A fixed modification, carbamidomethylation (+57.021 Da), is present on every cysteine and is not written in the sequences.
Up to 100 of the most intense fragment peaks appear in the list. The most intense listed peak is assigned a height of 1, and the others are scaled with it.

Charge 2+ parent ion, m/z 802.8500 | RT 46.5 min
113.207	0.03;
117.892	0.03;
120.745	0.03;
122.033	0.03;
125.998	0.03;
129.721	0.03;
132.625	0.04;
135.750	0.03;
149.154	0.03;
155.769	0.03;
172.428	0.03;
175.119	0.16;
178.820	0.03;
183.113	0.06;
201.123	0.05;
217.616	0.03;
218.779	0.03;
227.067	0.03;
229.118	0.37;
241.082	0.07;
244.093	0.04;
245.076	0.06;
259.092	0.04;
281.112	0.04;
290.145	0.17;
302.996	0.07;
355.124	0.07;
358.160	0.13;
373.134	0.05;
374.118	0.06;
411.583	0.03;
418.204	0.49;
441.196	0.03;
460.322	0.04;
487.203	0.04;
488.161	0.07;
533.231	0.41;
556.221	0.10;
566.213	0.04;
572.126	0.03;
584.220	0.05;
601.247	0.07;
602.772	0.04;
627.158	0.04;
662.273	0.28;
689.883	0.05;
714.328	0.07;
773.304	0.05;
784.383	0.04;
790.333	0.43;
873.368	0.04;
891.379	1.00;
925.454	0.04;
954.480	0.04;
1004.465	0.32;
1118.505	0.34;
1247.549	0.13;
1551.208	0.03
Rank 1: LDEENLTQEN[+0.9840]QDR, probability 80% or LDEENLTQENQ[+0.9840]DR, probability 10%
Species: Homo sapiens
Marked peaks for the first candidate: 175.119 [y1], 201.123 [a2], 227.067 [int. DE-H2O], 229.118 [b2], 241.082 [int. EE-H2O], 244.093 [int. EN], 245.076 [int. DE], 259.092 [int. EE], 290.145 [y2], 355.124 [int. EEN-H2O], 358.160 [b3], 373.134 [int. EEN], 374.118 [int. DEE], 418.204 [y3], 487.203 [b4], 488.161 [int. DEEN], 533.231 [y4], 584.220 [b5-NH3], 601.247 [b5], 662.273 [y5], 714.328 [b6], 773.304 [y6-NH3], 790.333 [y6], 873.368 [y7-H2O], 891.379 [y7], 1004.465 [y8], 1118.505 [y9], 1247.549 [y10]

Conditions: Sample source (organism): Homo sapiens. Ion dissociation was performed by HCD.